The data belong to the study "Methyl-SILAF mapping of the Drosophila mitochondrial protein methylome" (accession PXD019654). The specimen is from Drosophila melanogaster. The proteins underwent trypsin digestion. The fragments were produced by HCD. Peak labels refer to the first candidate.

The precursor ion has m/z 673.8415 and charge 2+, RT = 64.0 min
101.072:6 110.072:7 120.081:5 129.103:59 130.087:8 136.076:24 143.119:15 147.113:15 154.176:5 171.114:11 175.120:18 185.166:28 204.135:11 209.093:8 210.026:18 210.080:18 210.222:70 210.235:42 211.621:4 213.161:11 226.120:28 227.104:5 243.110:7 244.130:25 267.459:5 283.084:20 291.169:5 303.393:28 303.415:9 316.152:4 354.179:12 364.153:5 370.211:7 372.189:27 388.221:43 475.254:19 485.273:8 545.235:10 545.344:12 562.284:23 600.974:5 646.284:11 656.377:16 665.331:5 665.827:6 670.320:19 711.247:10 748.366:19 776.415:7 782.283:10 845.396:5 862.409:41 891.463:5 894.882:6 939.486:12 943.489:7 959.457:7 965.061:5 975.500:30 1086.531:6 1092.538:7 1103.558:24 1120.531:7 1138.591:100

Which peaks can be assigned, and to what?
129.103 y(1)-H2O | 388.221 y(4) | 862.409 y(8) | 975.500 y(9) | 226.120 b(2)-H2O | 372.189 b(3) | 244.130 b(2) | 1103.558 y(10) | 562.284 y(6) | 748.366 y(7) | 475.254 y(5) | 147.113 y(1) | 354.179 b(3)-H2O | 204.135 y(2) | 130.087 y(1)-NH3 | 485.273 b(4) | 370.211 y(4)-H2O | 959.457 b(8) | 101.072 immonium Q | 1086.531 y(10)-NH3 | 665.827 precursor-NH3++ iso1 | 227.104 b(2)-NH3 | 665.331 precursor-NH3++ | 291.169 y(3)

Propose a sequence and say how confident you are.
DKQINWSSPSGK
Match probability: 99%